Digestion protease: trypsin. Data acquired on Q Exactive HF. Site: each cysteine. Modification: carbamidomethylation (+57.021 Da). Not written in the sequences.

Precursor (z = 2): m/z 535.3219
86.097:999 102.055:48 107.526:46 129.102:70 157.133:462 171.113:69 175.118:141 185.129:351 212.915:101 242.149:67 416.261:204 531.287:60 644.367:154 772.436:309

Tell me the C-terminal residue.
Residue: arginine (R).

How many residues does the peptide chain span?
Number of residues: 11.

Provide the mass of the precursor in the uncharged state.
Using (m/z − 1.00728) × 2, the mass is 1068.629 Da.

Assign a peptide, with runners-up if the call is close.
ALLGAIDAVAR (very high)

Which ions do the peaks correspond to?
{"86.097": "immonium L/I", "157.133": "a2", "171.113": "LG internal", "175.118": "y1", "185.129": "b2", "242.149": "LGA internal", "416.261": "y4", "531.287": "y5", "644.367": "y6", "772.436": "y8"}

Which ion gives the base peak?
What appears at m/z 86.097 is immonium L/I, namely the immonium ion of leucine or isoleucine.

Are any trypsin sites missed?
None were missed.

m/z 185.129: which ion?
m/z 185.129 is assigned as b2, that is, the first 2 residues (AL), charge 1+.